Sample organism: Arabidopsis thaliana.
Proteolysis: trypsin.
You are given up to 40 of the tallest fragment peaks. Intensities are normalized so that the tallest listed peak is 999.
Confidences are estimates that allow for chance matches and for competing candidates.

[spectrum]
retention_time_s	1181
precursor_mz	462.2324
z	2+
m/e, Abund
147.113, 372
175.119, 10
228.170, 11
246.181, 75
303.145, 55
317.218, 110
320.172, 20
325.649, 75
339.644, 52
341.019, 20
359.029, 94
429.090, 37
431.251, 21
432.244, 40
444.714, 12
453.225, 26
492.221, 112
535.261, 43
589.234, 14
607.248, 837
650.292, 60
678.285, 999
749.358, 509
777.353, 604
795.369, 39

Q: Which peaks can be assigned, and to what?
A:
y1 +K	147.113
y2 +V	246.181
y3 +A	317.218
y4 +D	432.244
b2 +YR	320.172
b4 +GD	492.221
b5 +D	607.248
b6 +A	678.285
b6^2+	339.644
b7 +V	777.353
y2-H2O	228.170
b2-NH3	303.145
b5-H2O	589.234
a6	650.292
a7	749.358
parent-H2O^2+	453.225

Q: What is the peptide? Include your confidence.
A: YRGDDAVK
Conf.: very high
Not ruled out: n/a

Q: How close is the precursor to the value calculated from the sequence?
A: theoretical_mz=462.2327; error=-0.6 ppm.

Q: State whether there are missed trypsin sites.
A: 1 altogether: after R2.

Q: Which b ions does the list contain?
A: b2, b4, b5, b6 and b7.

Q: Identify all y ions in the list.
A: y1, y2, y3 and y4.